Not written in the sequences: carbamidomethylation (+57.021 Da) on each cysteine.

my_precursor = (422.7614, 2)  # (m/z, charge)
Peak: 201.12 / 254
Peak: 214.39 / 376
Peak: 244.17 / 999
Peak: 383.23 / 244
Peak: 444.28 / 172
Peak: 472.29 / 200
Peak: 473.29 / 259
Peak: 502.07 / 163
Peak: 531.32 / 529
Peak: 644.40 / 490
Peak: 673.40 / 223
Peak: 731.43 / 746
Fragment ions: b2 201.12; y2 244.17; b4-H2O 383.23; y3 444.28; y4 531.32; y5 644.40; y6 731.43
Likeliest peptide: LSLSK[+72.0211]PK
Certainty: 90%
PTMs: lactylation on K5 | Molecular formula: C38H69N9O12 | Error: +2.0 ppm | Cleavages seen: 5 of 6 | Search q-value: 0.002 | From protein: RecQ-like DNA helicase BLM (BLM, P54132) | Order taken from the database: P6-K7

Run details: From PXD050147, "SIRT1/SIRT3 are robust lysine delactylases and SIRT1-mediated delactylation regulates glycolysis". Sample species: Homo sapiens. The sample: strain: HepG2; material: cells; health: hepatoblastoma; genotype: SIRT1 knockout; extract: lysine lactylation peptide enrichment (pan anti-Kla). enzyme=trypsin. Fragmentation was carried out by HCD, with Q Exactive HF as the instrument.